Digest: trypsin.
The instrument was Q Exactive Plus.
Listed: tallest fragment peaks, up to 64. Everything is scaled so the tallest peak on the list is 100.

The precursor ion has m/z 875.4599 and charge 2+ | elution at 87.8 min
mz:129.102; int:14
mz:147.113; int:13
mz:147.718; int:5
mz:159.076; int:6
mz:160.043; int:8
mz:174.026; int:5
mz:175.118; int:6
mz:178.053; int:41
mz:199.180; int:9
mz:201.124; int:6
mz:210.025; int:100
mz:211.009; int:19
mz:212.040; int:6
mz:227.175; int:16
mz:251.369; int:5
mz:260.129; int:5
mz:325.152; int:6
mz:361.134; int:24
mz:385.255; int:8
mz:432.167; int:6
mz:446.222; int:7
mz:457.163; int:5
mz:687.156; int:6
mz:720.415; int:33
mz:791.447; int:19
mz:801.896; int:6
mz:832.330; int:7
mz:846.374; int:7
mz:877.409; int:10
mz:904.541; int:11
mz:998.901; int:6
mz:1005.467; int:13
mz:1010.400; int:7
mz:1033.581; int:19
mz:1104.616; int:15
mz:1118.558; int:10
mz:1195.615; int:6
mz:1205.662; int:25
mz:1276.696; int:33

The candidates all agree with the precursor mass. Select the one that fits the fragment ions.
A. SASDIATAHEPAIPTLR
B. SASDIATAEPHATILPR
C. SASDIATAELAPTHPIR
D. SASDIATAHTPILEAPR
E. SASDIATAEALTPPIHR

C, that is, SASDIATAELAPTHPIR.

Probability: 99%
Peak assignments: 159.076: b2, 175.118: y1, 361.134: b4, 385.255: y3, 720.415: y6, 791.447: y7, 846.374: b9, 904.541: y8, 1033.581: y9, 1104.616: y10, 1205.662: y11, 1276.696: y12